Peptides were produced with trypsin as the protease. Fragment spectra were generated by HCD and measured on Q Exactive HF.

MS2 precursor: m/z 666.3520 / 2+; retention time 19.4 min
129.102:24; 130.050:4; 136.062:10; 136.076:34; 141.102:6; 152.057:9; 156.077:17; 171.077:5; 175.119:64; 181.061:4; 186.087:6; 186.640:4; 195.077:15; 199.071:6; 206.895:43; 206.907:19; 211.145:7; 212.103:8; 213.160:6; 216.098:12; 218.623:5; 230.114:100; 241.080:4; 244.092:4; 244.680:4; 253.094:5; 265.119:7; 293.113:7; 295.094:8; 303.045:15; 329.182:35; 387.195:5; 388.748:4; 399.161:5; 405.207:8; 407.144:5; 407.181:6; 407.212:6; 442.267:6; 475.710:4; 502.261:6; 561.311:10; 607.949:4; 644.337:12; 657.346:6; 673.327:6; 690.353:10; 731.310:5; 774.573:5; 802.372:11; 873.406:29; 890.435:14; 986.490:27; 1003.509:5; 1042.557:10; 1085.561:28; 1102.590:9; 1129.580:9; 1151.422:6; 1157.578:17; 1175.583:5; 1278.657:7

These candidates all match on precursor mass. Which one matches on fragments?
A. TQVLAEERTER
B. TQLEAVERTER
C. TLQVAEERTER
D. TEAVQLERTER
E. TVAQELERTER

Option A: TQVLAEERTER.

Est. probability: 99%
Ions assigned:
175.119 → y1
405.207 → y3
561.311 → y4
690.353 → y5
890.435 → y7
1003.509 → y8
502.261 → y8++
1102.590 → y9
230.114 → b2
329.182 → b3
442.267 → b4
1157.578 → b10
387.195 → y3-H2O
673.327 → y5-NH3
802.372 → y6-NH3
873.406 → y7-NH3
986.490 → y8-NH3
1085.561 → y9-NH3
212.103 → b2-H2O
1129.580 → a10
657.346 → prec-H2O++
213.160 → internal VL